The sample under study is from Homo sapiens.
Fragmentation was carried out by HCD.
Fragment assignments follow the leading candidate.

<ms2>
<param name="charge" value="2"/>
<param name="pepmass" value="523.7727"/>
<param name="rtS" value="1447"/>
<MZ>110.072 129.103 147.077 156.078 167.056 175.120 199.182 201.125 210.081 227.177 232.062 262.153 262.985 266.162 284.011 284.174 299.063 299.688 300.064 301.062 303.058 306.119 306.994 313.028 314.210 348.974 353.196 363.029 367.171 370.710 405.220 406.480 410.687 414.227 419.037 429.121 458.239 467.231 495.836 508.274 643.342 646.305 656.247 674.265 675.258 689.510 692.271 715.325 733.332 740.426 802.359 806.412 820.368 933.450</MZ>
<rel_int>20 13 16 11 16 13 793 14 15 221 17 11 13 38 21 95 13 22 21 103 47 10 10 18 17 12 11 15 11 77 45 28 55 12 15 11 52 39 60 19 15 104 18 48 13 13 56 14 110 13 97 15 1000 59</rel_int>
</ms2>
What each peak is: 284.174 -> y2, 458.239 -> y4, 646.305 -> y6, 733.332 -> y7, 367.171 -> y7 2+, 820.368 -> y8, 410.687 -> y8 2+, 933.450 -> y9, 467.231 -> y9 2+, 227.177 -> b2, 314.210 -> b3, 129.103 -> y1-H2O, 266.162 -> y2-H2O, 353.196 -> y3-H2O, 715.325 -> y7-H2O, 802.359 -> y8-H2O, 199.182 -> a2, 201.125 -> internal IS, 110.072 -> Imm-H
Suggested sequence: LISSGMSSHK - high
Mods: none | Chemical formula: C43H75N13O15S | Calculated monoisotopic mass: 1045.5226 Da | Backbone bonds with an ion: 6 of 9 | Organism: Homo sapiens